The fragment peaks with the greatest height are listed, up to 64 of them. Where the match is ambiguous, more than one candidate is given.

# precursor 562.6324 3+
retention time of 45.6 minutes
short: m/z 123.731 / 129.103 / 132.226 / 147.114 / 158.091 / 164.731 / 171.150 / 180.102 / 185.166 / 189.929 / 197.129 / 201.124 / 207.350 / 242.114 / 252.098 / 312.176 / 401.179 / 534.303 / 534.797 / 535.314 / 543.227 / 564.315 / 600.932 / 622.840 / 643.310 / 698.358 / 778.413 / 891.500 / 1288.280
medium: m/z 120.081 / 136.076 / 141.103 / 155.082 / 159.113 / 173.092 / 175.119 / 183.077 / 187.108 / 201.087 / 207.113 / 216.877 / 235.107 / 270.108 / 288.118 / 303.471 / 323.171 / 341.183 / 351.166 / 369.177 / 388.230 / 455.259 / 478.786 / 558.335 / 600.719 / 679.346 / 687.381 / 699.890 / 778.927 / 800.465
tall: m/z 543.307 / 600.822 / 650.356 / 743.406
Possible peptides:
1) EASVVDERLEGIVNR [99%]
Formula: C70H120N22O26 | Calculated mass: 1684.8744 Da | Share of listed intensity explained: 69%
Fragment assignments: 175.119 y1+, 388.230 y3+, 558.335 y5+, 687.381 y6+, 800.465 y7+, 478.786 y8++, 543.307 y9++, 600.822 y10++, 650.356 y11++, 699.890 y12++, 743.406 y13++, 778.927 y14++, 201.087 b2+, 288.118 b3+, 158.091 y1-NH3+, 534.303 y9-H2O++, 534.797 y9-NH3++, 183.077 b2-H2O+, 270.108 b3-H2O+, 369.177 b4-H2O+, 173.092 a2+, 159.113 int. SV-CO, 187.108 int. SV, 401.179 int. DER

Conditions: Sample origin: Drosophila melanogaster. Conditions of this sample: material: cultured cells; medium: Schneider's Drosophila medium; time: 48 h. enzyme=trypsin. Acquired on Q Exactive HF with HCD.